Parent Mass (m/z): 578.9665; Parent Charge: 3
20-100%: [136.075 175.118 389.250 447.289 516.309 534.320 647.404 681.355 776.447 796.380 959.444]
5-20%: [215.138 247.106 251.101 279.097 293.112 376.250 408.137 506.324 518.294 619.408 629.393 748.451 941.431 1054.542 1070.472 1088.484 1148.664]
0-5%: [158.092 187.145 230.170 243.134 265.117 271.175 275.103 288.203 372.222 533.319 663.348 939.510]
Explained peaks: 136.075 is imm(Y), 158.092 is y1-NH3, 175.118 is y1, 187.145 is internal TI-CO, 215.138 is internal TI, 243.134 is internal LE, 251.101 is internal YD-CO, 265.117 is internal EY-CO, 271.175 is y2-NH3, 275.103 is internal EY-H2O, 279.097 is internal YD, 288.203 is y2, 293.112 is internal EY, 372.222 is y3-NH3, 376.250 is b1, 389.250 is y3, 408.137 is internal EYD, 447.289 is b2, 506.324 is a3, 516.309 is b3-H2O, 518.294 is y4, 534.320 is b3, 619.408 is a4, 629.393 is b4-H2O, 647.404 is b4, 663.348 is y5-H2O, 681.355 is y5, 748.451 is a5, 776.447 is b5, 796.380 is y6, 939.510 is b6, 941.431 is y7-H2O, 959.444 is y7, 1054.542 is b7, 1070.472 is y8-H2O, 1088.484 is y8
Match: (tmtpro)-AASLEYDYETIR, probability 99%
PTMs: a TMTpro tag on the N-terminus
Molecular formula: C71[13C]7H120N16[15N]2O26
Calculated mass: 1733.8797 Da
Matched intensity: 97%
Bond coverage: 11 of 11
Taxon: Homo sapiens
Neutral mass: 1733.878 Da
Stretches of unproven order: none

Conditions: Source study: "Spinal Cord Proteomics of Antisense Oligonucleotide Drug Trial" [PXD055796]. The sample analysed here came from Homo sapiens. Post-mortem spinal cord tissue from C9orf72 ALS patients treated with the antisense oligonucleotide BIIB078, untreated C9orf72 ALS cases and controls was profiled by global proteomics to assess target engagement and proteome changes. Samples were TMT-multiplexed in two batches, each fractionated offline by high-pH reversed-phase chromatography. Digestion protease: trypsin. Acquired on Orbitrap Astral with HCD.